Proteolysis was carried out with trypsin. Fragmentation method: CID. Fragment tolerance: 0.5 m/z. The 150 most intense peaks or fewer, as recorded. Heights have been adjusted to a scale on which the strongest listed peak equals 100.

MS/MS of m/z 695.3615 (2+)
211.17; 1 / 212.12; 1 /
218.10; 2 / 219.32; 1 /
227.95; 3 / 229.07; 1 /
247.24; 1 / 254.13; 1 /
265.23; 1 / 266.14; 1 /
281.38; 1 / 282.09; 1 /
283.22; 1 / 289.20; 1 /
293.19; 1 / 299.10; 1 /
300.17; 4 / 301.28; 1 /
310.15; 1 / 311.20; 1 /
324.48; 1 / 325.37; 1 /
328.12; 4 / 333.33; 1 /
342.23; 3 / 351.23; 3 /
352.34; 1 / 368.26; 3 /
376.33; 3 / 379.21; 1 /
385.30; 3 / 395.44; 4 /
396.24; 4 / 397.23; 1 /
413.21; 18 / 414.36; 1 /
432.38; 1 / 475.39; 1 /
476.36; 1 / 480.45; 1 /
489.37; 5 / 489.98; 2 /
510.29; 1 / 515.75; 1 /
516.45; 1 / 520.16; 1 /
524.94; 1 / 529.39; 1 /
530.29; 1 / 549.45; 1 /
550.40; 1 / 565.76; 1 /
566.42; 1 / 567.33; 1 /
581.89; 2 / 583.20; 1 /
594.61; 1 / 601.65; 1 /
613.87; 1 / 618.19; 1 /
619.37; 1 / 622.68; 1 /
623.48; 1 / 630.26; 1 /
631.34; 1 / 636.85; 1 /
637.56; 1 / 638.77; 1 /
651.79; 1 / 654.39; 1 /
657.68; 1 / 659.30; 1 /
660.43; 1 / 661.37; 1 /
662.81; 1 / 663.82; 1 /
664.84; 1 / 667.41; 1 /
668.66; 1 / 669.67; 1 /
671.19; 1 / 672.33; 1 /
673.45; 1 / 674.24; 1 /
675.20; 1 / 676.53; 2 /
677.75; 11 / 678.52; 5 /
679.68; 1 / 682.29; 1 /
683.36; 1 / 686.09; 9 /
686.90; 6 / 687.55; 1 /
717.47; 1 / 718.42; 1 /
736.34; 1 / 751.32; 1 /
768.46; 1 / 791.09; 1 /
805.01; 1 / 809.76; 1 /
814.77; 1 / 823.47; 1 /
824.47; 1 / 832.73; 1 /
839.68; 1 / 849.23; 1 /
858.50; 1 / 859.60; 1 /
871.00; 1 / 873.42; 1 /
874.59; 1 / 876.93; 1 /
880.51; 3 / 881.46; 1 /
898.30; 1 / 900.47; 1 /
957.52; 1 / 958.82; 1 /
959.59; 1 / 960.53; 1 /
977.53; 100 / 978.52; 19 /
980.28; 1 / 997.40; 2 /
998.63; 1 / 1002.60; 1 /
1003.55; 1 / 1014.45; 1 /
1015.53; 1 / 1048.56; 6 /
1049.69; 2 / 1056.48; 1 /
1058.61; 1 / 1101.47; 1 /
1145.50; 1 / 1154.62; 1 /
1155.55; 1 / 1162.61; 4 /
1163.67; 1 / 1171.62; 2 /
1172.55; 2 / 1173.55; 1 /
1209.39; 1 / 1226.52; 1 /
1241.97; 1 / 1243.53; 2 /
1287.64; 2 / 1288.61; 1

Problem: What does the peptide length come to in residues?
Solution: It has 14 residues.

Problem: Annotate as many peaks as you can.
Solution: 376.33: y4, 880.51: y9, 977.53: y10, 489.37: y10 2+, 1048.56: y11, 1162.61: y12, 342.23: b3, 413.21: b4, 1243.53: b13, 396.24: b4-NH3, 385.30: a4, 686.09: p-H2O 2+, 397.23: b4-NH3 isotope, 414.36: b4 isotope, 881.46: y9 isotope, 978.52: y10 isotope, 1049.69: y11 isotope, 1163.67: y12 isotope

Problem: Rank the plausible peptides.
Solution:
1) LNNAPGSNFVSAAK (secure)

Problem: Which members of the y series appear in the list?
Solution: y4, y9, y10, y11 and y12.